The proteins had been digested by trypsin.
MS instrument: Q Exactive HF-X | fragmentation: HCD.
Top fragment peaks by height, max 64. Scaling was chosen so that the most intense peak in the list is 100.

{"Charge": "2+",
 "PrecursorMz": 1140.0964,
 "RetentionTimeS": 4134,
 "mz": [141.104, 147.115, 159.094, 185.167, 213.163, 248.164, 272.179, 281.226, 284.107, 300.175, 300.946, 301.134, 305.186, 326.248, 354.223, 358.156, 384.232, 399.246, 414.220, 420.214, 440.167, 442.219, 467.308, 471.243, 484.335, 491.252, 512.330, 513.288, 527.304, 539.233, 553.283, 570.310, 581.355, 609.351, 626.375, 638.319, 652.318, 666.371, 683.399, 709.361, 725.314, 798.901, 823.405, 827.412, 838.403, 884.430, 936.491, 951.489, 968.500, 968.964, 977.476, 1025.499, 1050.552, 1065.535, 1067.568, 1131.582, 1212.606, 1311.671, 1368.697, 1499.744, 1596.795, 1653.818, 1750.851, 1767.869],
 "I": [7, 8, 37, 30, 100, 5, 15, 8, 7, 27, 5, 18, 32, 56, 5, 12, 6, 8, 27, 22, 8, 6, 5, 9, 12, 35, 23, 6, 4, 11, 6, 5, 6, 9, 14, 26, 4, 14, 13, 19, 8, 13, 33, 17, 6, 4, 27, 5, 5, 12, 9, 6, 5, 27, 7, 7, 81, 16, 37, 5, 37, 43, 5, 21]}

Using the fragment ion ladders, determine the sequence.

Charge 2+ and m/z 1140.0964 put the neutral mass of the precursor at 2278.178 Da.

Start at 19.018 (water plus a proton) and follow the y series from the C-terminus:
y1 147.115: +128.097 = K
y2 248.164: +101.049 = T
y3 305.186: +57.022 = G
y4 420.214: +115.028 = D
y5 491.252: +71.038 = A
y6 638.319: +147.067 = F
y7 709.361: +71.042 = A
y8 823.405: +114.044 = N
y9 936.491: +113.086 = L/I
y10 1065.535: +129.044 = E
y11 1212.606: +147.071 = F
y12 1311.671: +99.065 = V
y13 1368.697: +57.026 = G
y14 1499.744: +131.047 = M
y15 1596.795: +97.051 = P
y16 1653.818: +57.023 = G
y17 1767.869: +114.051 = N
Interval from the last y ion to the full peptide (MH+): 511.32 = a stretch that the mass alone does not identify

We read the b series from the N-terminus, starting from a proton (1.007):
b2 213.163: +212.156 = a gap that could be L/I + V
b3 326.248: +113.085 = L/I
b4 512.330: +186.082 = W
b5 626.375: +114.045 = N
b6 683.399: +57.024 = G

From these steps alone: <gap 212.156>LWNGPMGVFELNAFADGTK. L = Leu or Ile.

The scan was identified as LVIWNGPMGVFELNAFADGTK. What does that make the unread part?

212.156 = LV (calculated 212.152)
Total: 2278.146 Da calculated, 2278.178 Da from the precursor.

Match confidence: 99%
Peak labels: b2 at 213.163 | y11 at 1212.606 | b3 at 326.248 | y16 at 1653.818 | y13 at 1368.697 | imm W at 159.094 | y15 at 1596.795 | y5 at 491.252 | y8 at 823.405 | y3 at 305.186 | a2 at 185.167 | y9 at 936.491 | y10 at 1065.535 | int IW at 300.175 | int IWN at 414.220 | y6 at 638.319 | b4 at 512.330 | y4 at 420.214 | y17 at 1767.869 | y7 at 709.361 | int WN at 301.134 | y16 2+ at 827.412 | y12 at 1311.671 | int IW-CO at 272.179 | b5 at 626.375 | b6-NH3 at 666.371 | b6 at 683.399 | y15 2+ at 798.901 | y18-NH3 2+ at 968.964 | a4 at 484.335 | int WNG at 358.156 | y18 2+ at 977.476 | int IWNG at 471.243 | b5-NH3 at 609.351 | int VIW at 399.246 | y1 at 147.115 | parent-NH3 2+ at 1131.582 | y19-NH3 2+ at 1025.499 | int VIWN at 513.288 | b10-NH3 at 1050.552 | b9-NH3 at 951.489 | y2 at 248.164 | y14 at 1499.744 | y17 2+ at 884.430